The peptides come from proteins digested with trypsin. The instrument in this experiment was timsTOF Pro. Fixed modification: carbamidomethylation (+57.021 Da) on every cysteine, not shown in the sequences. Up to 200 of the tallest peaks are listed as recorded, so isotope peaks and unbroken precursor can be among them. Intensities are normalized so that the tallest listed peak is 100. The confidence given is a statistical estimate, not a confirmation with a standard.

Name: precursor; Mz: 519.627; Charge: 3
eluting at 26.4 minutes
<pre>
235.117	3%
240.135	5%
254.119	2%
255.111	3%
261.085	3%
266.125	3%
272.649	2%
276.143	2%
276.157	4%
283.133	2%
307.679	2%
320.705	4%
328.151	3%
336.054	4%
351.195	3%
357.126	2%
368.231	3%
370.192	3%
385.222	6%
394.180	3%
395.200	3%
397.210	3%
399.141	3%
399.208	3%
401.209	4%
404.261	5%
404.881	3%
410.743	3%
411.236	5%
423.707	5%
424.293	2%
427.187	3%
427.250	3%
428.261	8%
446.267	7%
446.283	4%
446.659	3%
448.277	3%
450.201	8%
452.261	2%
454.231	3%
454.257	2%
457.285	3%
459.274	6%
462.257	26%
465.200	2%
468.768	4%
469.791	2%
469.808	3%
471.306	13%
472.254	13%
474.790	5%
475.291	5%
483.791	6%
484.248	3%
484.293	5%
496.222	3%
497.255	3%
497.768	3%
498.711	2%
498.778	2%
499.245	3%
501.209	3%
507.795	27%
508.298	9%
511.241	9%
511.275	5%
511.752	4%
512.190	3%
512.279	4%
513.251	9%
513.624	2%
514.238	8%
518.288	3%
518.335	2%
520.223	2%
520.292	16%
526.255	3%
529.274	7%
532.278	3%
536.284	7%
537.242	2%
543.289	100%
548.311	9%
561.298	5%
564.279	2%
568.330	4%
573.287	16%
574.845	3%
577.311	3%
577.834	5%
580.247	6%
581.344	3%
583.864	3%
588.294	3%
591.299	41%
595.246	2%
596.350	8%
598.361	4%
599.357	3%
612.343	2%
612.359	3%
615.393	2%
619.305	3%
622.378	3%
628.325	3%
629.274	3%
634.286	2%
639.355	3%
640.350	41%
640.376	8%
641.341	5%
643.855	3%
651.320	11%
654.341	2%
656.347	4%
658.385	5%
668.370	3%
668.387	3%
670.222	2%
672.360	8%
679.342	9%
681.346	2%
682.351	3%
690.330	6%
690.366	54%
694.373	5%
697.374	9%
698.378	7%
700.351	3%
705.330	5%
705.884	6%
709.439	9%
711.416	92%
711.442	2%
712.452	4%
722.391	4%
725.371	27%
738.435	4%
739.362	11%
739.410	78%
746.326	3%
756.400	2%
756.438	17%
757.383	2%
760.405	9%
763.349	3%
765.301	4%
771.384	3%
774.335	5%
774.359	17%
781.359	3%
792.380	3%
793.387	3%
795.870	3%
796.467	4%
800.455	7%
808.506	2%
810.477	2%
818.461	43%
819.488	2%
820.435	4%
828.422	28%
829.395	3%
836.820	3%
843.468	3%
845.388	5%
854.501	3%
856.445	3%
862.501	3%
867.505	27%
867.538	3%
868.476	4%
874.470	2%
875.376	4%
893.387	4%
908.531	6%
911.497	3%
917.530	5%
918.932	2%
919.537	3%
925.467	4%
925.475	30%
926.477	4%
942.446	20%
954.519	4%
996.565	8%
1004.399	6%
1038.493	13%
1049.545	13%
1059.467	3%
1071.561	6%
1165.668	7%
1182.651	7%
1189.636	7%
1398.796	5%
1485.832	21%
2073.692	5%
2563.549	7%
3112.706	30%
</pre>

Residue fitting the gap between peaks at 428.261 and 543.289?
For a gap of 115.028, the match is aspartate (D), with residue mass 115.027.

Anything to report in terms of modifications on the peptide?
No, nothing to report.

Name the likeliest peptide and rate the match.
ASLRDPVKVEVSEK
Certainty: 0.99
Not ruled out: none in contention

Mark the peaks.
543.289 → b5
711.416 → a7
739.410 → b7
690.366 → y6
818.461 → y7
591.299 → y5
867.505 → b8
507.795 → y9(2+)
462.257 → y4
1485.832 → y13
573.287 → y5-H2O
472.254 → SLRD internal
548.311 → b10(2+)
697.374 → b13-NH3(2+)
508.298 → y9(2+) iso1
996.565 → y9-H2O
672.360 → y6-H2O
428.261 → b4
800.455 → y7-H2O
385.222 → LRD internal
483.791 → b9(2+)
459.274 → y8(2+)
705.884 → b13(2+)
475.291 → b9-H2O(2+) iso1
474.790 → b9-H2O(2+)
484.293 → b9(2+) iso1
411.236 → b4-NH3
1398.796 → y12
917.530 → y8
722.391 → b7-NH3
276.157 → y2
513.624 → parent-H2O(3+)
424.293 → PVKV internal